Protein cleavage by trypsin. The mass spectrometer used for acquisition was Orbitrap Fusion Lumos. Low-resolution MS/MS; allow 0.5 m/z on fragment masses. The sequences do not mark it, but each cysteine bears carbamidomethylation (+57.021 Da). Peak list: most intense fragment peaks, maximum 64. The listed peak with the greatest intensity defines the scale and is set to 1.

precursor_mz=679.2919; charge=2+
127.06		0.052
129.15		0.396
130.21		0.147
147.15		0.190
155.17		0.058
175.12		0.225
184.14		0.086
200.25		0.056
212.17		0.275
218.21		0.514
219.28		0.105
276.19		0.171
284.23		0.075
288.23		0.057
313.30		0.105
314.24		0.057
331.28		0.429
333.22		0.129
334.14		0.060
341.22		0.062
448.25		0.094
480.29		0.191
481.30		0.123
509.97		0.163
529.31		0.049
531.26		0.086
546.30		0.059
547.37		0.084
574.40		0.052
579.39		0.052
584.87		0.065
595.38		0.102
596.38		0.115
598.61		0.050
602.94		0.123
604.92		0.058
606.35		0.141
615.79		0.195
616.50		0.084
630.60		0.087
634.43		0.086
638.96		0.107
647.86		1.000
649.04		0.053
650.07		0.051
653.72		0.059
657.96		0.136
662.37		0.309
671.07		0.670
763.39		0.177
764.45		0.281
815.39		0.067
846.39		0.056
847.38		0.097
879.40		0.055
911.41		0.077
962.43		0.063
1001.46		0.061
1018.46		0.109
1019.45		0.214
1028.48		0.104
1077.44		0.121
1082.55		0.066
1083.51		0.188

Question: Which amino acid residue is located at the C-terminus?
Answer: Lysine (K)

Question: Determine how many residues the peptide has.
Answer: Residues: 12.

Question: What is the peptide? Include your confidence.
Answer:
- M[Oxidation]KGDM[Oxidation]PADFDAK - 0.99

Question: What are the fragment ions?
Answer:
147.15,y1+ +K
218.21,y2+ +A
480.29,y4+ +FD
1082.55,y10+
276.19,b2+ +M[Oxidation]K
448.25,b4+ +GD
129.15,y1-H2O+
200.25,y2-H2O+
333.22,b3+ or y3+
595.38,y5+ or b5+
763.39,y7+ or b7+

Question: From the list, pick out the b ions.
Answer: b2 and b4.